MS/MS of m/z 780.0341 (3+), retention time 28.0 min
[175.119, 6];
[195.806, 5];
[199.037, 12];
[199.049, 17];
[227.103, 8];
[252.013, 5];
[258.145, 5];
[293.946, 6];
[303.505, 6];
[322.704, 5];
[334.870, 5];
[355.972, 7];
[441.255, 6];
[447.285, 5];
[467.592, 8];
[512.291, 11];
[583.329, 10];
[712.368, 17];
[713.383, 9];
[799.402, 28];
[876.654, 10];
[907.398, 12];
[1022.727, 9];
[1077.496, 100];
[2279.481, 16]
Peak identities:
227.103,PE internal
258.145,y2-H2O
441.255,b4
512.291,b5
583.329,b6
712.368,b7
799.402,b8
907.398,y8
1077.496,b10
Candidates:
1. (cam)-RAGVAAESYDPEKDDTSNVEK, 0.35
Neutral mass: 2337.080 Da

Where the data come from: Source species: Schistosoma mansoni. Sample details: material: esophageal fragment; time: adult, 45 days after mouse infection. The proteins underwent trypsin digestion.